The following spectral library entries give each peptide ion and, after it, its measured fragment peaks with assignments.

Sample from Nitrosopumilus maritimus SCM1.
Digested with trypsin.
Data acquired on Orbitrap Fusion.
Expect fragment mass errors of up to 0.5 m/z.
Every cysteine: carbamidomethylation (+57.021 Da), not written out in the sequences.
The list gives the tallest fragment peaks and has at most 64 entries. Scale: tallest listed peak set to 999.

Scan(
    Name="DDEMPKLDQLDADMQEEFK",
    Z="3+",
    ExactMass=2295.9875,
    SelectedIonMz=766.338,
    msms=[(147.06, 446, "y1+"), (185.14, 591), (186.09, 255), (187.10, 464), (199.17, 274), (200.17, 301), (201.17, 297), (213.15, 284, "b2-H2O+"), (226.15, 427), (228.11, 571), (231.13, 506, "b2+"), (261.10, 368), (263.14, 253), (283.16, 312), (311.21, 369), (328.16, 397), (342.19, 351), (343.20, 271), (357.25, 354), (359.14, 556), (360.11, 999, "b3+"), (361.21, 347, "b3+ iso1"), (456.25, 339), (471.37, 255), (511.28, 295), (554.22, 266), (574.32, 257), (582.39, 273), (680.33, 404, "y5+"), (706.43, 320), (722.44, 263), (732.48, 455), (734.38, 406), (734.90, 448, "y12++"), (790.39, 260), (810.43, 526), (811.35, 558, "y6+"), (831.41, 389), (864.48, 311), (879.56, 824), (880.60, 312), (904.05, 403, "y15++"), (904.54, 562), (926.40, 635, "y7+"), (926.84, 293), (938.54, 352), (964.55, 663), (970.54, 278), (979.61, 266), (997.46, 714, "y8+"), (1042.45, 269), (1043.70, 276), (1072.59, 264, "b9+"), (1077.63, 421), (1093.56, 344), (1094.05, 310), (1094.62, 899), (1095.09, 284), (1095.63, 329), (1112.44, 608, "y9+"), (1113.43, 575), (1204.64, 256), (1221.59, 364), (1305.73, 403)]
)
Estimated probability: 0.99

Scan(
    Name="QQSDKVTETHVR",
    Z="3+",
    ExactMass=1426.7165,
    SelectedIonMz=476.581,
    msms=[(127.04, 136), (129.06, 890), (130.08, 223), (175.08, 281, "y1+"), (187.18, 306), (201.06, 132), (226.19, 300), (235.10, 448), (239.10, 681, "b2-H2O+"), (240.11, 303), (244.19, 136), (251.18, 158), (274.19, 137, "y2+"), (326.25, 155), (327.20, 155), (363.30, 184), (366.52, 175), (366.89, 190), (371.71, 134, "y6++"), (384.33, 132), (399.21, 145), (404.54, 146), (411.26, 403, "y3+"), (423.17, 142), (428.65, 128), (432.17, 131), (434.14, 137), (435.92, 181), (436.27, 226), (437.20, 160), (441.13, 154, "b4-H2O+"), (441.52, 403), (441.90, 391), (442.21, 232, "b4-NH3+"), (444.09, 135), (453.11, 164), (459.23, 164, "b4+"), (464.68, 541), (465.31, 257), (465.73, 128), (468.18, 191), (470.55, 574, "precursor-H2O+++"), (471.01, 999), (471.41, 404), (480.68, 275), (481.26, 514), (485.19, 138, "y8++"), (512.30, 326, "y4+"), (521.26, 148), (543.32, 138), (569.24, 200), (585.22, 134), (586.37, 130), (596.12, 145), (598.26, 160), (641.34, 376, "y5+"), (642.36, 190, "y5+ iso1"), (665.38, 173), (701.38, 139), (742.41, 425, "y6+"), (841.49, 210, "y7+"), (864.40, 136), (960.49, 235), (961.60, 166)]
)
Estimated probability: 0.99

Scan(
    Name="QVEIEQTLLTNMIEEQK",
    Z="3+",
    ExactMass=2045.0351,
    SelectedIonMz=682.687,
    msms=[(147.10, 222, "y1+"), (157.14, 165), (169.11, 394), (183.17, 205), (185.11, 164), (187.12, 173), (197.11, 210), (199.20, 230), (200.17, 161), (215.09, 151), (246.20, 127), (268.19, 295), (339.23, 136, "b3-H2O+"), (340.21, 159, "b3-NH3+"), (341.22, 129), (364.71, 162), (365.23, 121), (367.27, 152), (372.17, 171), (386.24, 125, "y3-H2O+"), (454.26, 193), (530.24, 173), (533.30, 134, "y4+"), (547.30, 195), (591.34, 165), (631.36, 168), (645.48, 148), (646.38, 310, "y5+"), (647.45, 141, "y5+ iso1"), (664.67, 139), (716.41, 122), (717.40, 195), (728.50, 999), (729.45, 325), (730.48, 137), (734.35, 148), (759.46, 143), (767.49, 136), (777.42, 125, "y6+"), (803.49, 135), (810.48, 199, "b7-H2O+"), (823.97, 181), (824.49, 200), (830.52, 120), (872.53, 398), (873.53, 218), (875.51, 149), (891.49, 244, "y7+"), (892.50, 140, "y7+ iso1"), (897.55, 121), (898.52, 155), (910.19, 129, "y15++"), (932.49, 272), (962.55, 123), (985.69, 475), (986.50, 174), (986.81, 152), (992.51, 322, "y8+"), (993.49, 146, "y8+ iso1"), (1059.62, 194), (1060.63, 270), (1061.55, 128), (1105.55, 199, "y9+"), (1151.79, 140)]
)
Estimated probability: 0.99

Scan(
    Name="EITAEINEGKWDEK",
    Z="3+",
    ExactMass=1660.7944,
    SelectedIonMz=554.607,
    msms=[(145.07, 251), (147.13, 117, "y1+"), (173.13, 332), (197.15, 536), (198.16, 98), (199.15, 91), (201.12, 166), (215.14, 999, "a2+"), (216.15, 149), (225.12, 169, "b2-H2O+"), (243.19, 148, "b2+"), (244.15, 72), (258.22, 247, "y2-H2O+"), (276.20, 496, "y2+"), (277.22, 77), (302.15, 259), (308.21, 140), (326.18, 356, "b3-H2O+"), (327.20, 73), (351.26, 84), (357.25, 76), (379.24, 152), (391.21, 77, "y3+"), (397.26, 97, "b4-H2O+"), (401.25, 75), (503.31, 226, "y8++"), (503.80, 123), (543.34, 87, "b10++"), (559.86, 485, "y9++"), (560.34, 289), (577.33, 220, "y4+"), (578.37, 77, "y4+ iso1"), (584.40, 76), (615.31, 190), (615.90, 222), (616.40, 98), (624.36, 475, "y10++"), (624.87, 470), (625.39, 114), (659.88, 588, "y11++"), (660.37, 385), (710.42, 606, "y12++"), (710.90, 517), (711.40, 95), (718.38, 143), (730.37, 79), (740.41, 110), (741.48, 80), (744.39, 122, "y6-H2O+"), (762.43, 266, "y6+"), (763.41, 105, "y6+ iso1"), (843.47, 115), (844.44, 94), (891.47, 149, "y7+"), (892.45, 80, "y7+ iso1"), (972.50, 118), (988.55, 77, "y8-NH3+"), (1005.52, 459, "y8+"), (1006.48, 242, "y8+ iso1"), (1118.62, 153, "y9+"), (1119.65, 146), (1144.60, 112), (1145.59, 87), (1247.69, 73, "y10+")]
)
Estimated probability: 0.99

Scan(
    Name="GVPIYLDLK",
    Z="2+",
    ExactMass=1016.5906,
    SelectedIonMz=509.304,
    msms=[(120.25, 156), (121.24, 23), (129.19, 691, "a2+"), (130.16, 111), (136.20, 50, "immonium Y"), (143.24, 21), (147.22, 172, "y1+"), (157.22, 128, "b2+"), (158.13, 17), (159.20, 24), (171.27, 103), (183.27, 725), (184.24, 68), (187.26, 27), (199.25, 39), (201.26, 24), (205.23, 27), (211.27, 345), (212.22, 41), (242.27, 81, "y2-H2O+"), (243.32, 30), (249.26, 30), (260.36, 790, "y2+"), (261.30, 90), (277.27, 42), (288.29, 35), (305.35, 24), (326.30, 25, "y5++"), (342.32, 17), (374.32, 144), (375.33, 125, "y3+"), (376.37, 22, "y3+ iso1"), (392.32, 189), (393.31, 39), (431.39, 999, "y7++"), (431.88, 636), (459.36, 28), (477.32, 34), (487.37, 57), (488.43, 123, "y4+"), (489.35, 56), (505.38, 73), (506.34, 20), (547.40, 34), (570.50, 17), (574.38, 17), (584.41, 22), (602.43, 536), (603.40, 179), (633.46, 23, "y5-H2O+"), (651.50, 969, "y5+"), (652.45, 382, "y5+ iso1"), (687.51, 34), (696.45, 21), (697.42, 20), (715.51, 39), (716.51, 18), (764.52, 314, "y6+"), (765.50, 161, "y6+ iso1"), (766.48, 27), (766.93, 24), (844.53, 41, "y7-NH3+"), (861.60, 449, "y7+"), (862.56, 257, "y7+ iso1")]
)
Estimated probability: 0.99

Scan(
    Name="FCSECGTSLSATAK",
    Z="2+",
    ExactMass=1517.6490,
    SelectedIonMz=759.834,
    msms=[(129.12, 153, "y1-H2O+"), (165.06, 386), (217.16, 184), (218.11, 235, "y2+"), (231.14, 94), (248.17, 98), (280.13, 167, "a2+"), (291.08, 129), (304.07, 144), (308.14, 616, "b2+"), (316.08, 227), (319.19, 215, "y3+"), (331.20, 94), (359.06, 109), (377.11, 172, "b3-H2O+"), (384.28, 109), (390.28, 104, "y4+"), (395.12, 151, "b3+"), (399.19, 82), (415.20, 90), (416.03, 75), (429.24, 306), (444.27, 147), (472.16, 65), (477.26, 200, "y5+"), (478.36, 69, "y5+ iso1"), (482.21, 83), (483.35, 177), (484.28, 124), (489.33, 84), (495.11, 213), (500.23, 75), (506.13, 83, "b4-H2O+"), (511.38, 99), (531.31, 74), (542.31, 149), (543.32, 194), (568.32, 70), (589.22, 71), (595.29, 72), (597.45, 134), (597.84, 83), (613.40, 111), (677.39, 258, "y7+"), (678.29, 72, "y7+ iso1"), (686.42, 84, "y13++"), (741.36, 198, "b6+"), (742.50, 517), (743.07, 64), (743.43, 102), (750.52, 95), (751.43, 75), (778.50, 113, "y8+"), (817.43, 114, "y9-H2O+"), (835.49, 303, "y9+"), (836.49, 82, "y9+ iso1"), (995.55, 677, "y10+"), (996.50, 183, "y10+ iso1"), (1106.60, 85), (1124.57, 206, "y11+"), (1125.62, 188), (1193.58, 178, "y12-H2O+"), (1211.60, 999, "y12+"), (1212.59, 459, "y12+ iso1")]
)
Estimated probability: 0.99